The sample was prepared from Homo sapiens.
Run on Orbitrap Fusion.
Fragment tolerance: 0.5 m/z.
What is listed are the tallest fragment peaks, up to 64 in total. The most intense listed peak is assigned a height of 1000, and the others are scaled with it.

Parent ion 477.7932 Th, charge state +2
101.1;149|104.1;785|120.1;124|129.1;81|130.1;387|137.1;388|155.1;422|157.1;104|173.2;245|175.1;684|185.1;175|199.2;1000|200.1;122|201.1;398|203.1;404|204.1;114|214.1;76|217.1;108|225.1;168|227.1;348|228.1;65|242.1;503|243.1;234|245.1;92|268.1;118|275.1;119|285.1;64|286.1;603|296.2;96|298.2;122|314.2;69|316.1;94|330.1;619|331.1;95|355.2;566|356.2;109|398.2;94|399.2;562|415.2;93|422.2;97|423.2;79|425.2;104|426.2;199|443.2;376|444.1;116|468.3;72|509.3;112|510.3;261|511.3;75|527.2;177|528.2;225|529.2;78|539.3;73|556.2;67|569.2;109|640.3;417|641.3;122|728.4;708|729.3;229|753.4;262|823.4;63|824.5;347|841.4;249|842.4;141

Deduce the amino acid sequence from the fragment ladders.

The precursor at m/z 477.7932 with charge 2+ has a neutral mass of 953.572 Da.

Reading the y ions from the C-terminus, with water plus a proton (19.018) as the start:
y? 155.1: +136.1 = a stretch that the mass alone does not identify
y? 286.1: +131.0 = M
y? 399.2: +113.1 = L/I
y? 528.2: +129.0 = E
y? 641.3: +113.1 = L/I
y? 728.4: +87.1 = S
y? 841.4: +113.0 = L/I
Going from the last y ion to the whole peptide (MH+): 113.2 = L/I

Beginning at a proton (1.007), read the b ions from the N-terminus:
b2 227.1: +226.1 = maybe E + P, or L/I + L/I; order not shown
b3 314.2: +87.1 = S
b5 556.2: +242.0 = maybe E + L/I, or K/Q + N; order not shown
Between the last b ion and the whole peptide (MH+ - H2O): 380.4 = a stretch that the mass alone does not identify

Partial sequence: LLSLELM<gap 136.1>. I and L are not distinguished.

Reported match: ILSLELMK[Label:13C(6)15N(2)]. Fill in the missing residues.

136.1 = K[Label:13C(6)15N(2)] (calculated 136.109)
Whole peptide: calculated 953.571 Da, measured 953.572.

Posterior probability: 0.99
Peak annotations:
ion	m/z
a2	199.2
imm M	104.1
y6	728.4
y2	286.1
y3	399.2
y1	155.1
y1-H2O	137.1
b2	227.1
y4-H2O	510.3
y7	841.4
y6 13C	729.3
y4	528.2
y7 13C	842.4
y5	641.3
y2-H2O	268.1
b3-H2O	296.2
y4 13C	529.2
b5-NH3	539.3
b3	314.2
b5	556.2
y7-H2O	823.4